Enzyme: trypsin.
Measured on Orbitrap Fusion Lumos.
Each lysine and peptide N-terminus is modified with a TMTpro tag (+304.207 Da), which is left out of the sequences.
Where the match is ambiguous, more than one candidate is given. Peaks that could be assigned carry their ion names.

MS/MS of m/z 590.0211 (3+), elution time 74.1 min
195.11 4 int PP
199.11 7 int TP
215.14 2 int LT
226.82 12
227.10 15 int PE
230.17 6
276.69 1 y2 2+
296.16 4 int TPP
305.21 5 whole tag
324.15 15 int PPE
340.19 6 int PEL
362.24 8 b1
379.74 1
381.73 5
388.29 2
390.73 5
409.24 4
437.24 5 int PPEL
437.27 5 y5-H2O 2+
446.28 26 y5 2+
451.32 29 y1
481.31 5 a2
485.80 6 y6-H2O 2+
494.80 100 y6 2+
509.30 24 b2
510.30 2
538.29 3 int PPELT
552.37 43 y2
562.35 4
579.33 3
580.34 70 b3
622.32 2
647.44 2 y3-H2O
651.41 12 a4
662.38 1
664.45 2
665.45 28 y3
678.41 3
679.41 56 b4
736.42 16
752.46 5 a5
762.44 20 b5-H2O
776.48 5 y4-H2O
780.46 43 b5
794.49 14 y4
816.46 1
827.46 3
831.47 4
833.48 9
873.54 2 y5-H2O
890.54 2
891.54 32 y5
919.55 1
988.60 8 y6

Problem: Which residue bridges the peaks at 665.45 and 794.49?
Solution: The spacing comes out at 129.04. That corresponds to glutamate (E), residue mass 129.04.

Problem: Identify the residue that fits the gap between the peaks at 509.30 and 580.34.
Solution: A difference of 71.04 is observed; it matches alanine (A), residue mass 71.04.

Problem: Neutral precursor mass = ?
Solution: Applying (m/z − 1.00728) × 3 yields 1767.041 Da.

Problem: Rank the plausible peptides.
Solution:
* GFAVTPPELTK, probability 99%

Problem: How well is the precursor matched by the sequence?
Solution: The expected m/z is 590.0215, making the error -0.7 ppm.

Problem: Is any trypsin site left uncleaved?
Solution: No.